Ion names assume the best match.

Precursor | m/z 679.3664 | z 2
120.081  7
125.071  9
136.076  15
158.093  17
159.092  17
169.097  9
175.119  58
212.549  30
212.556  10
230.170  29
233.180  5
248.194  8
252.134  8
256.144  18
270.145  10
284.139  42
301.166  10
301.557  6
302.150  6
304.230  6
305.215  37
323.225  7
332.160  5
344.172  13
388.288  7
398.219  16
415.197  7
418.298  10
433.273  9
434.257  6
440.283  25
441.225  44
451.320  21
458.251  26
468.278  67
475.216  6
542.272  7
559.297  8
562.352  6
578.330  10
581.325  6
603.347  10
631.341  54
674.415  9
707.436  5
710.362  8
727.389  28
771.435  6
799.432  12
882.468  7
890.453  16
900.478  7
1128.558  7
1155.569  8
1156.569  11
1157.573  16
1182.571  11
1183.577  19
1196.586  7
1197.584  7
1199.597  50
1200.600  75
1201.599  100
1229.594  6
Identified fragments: 175.12 (y1), 458.25 (y3), 559.30 (y4), 727.39 (y6), 890.45 (y7), 468.28 (b1), 631.34 (b2), 799.43 (b4), 900.48 (b5), 158.09 (y1-NH3), 344.17 (y2-NH3), 441.23 (y3-NH3), 542.27 (y4-NH3), 710.36 (y6-NH3), 882.47 (b5-H2O), 440.28 (a1), 603.35 (a2), 771.44 (a4), 252.13 (int PAT-H2O), 270.15 (int PAT), 332.16 (int YPA), 136.08 (imm Y), 159.09 (imm W), 305.22 (whole tag)
Best candidate: (+304.21)-YYPATPWR
Conf.: very strong
Modified residues: a TMTpro tag on the N-terminus
Theoretical neutral mass: 1356.7151 Da
Bonds covered: 5 of 7
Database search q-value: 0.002
Protein: Voltage-dependent calcium channel subunit alpha-2/delta-2 (Cacna2d2, Q8CFG6)
Location: 262-269
Taxon: Rattus norvegicus
Neutral mass: 1356.718 Da

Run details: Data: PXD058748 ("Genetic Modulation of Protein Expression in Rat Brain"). In terms of species, the sample is from Rattus norvegicus. Sample details: material: whole brain. enzyme=trypsin. Run on Orbitrap Fusion, fragmented with HCD.